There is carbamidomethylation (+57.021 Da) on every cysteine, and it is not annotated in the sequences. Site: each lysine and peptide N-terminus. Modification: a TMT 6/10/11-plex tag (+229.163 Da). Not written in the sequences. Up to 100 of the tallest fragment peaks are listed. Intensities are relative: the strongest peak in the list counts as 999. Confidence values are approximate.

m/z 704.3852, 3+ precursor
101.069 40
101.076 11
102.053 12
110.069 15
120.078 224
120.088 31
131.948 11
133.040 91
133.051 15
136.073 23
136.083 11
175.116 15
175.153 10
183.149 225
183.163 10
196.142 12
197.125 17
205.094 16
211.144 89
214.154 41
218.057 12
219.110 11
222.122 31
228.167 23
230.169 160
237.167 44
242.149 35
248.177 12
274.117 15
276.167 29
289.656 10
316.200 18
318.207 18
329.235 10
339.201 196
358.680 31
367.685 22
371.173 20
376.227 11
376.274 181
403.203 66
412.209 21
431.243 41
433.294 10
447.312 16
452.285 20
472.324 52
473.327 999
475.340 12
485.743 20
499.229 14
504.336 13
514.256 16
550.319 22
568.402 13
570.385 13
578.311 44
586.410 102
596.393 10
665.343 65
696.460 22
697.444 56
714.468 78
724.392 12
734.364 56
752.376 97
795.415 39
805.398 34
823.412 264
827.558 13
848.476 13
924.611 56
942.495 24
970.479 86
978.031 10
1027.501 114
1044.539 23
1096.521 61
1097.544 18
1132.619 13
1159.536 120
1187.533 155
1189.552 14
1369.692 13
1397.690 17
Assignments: 120.078 is imm. F; 183.149 is int. PI-CO; 211.144 is int. PI; 214.154 is int. IQ-CO; 218.057 is int. GC; 219.110 is int. AF; 230.169 is tag ion; 237.167 is y2 2+; 242.149 is int. IQ; 339.201 is int. PIQ; 371.173 is int. CPI; 376.274 is y1; 431.243 is b2; 452.285 is int. PIQI; 473.327 is y2; 499.229 is int. CPIQ; 550.319 is a3; 568.402 is y3-H2O; 578.311 is b3; 586.410 is y3; 665.343 is b4; 696.460 is y4-H2O; 697.444 is y4-NH3; 714.468 is y4; 734.364 is b5-H2O; 752.376 is b5; 795.415 is a6; 805.398 is b6-H2O; 823.412 is b6; 827.558 is y5; 924.611 is y6; 970.479 is b7; 1027.501 is b8; 1159.536 is a9; 1187.533 is b9
First choice: SNFSSAFGCPIQIPK, 99%
Modifications: only the fixed ones
Chemical formula: C90[13C]8H153N21[15N]2O26S
Precursor mass error: +2.4 ppm
Explained intensity: 78%
Bond coverage: 13 of 14
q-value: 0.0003
Residues the ladder does not order: S1-N2

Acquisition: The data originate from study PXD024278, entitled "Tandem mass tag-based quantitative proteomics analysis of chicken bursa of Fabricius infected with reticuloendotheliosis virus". Sample from Gallus gallus. Conditions of this sample: strain: specific-pathogen-free chicken; material: bursa of Fabricius; fraction: 5. Proteins were digested with trypsin. Note that the data were acquired on Q Exactive Plus with HCD fragmentation.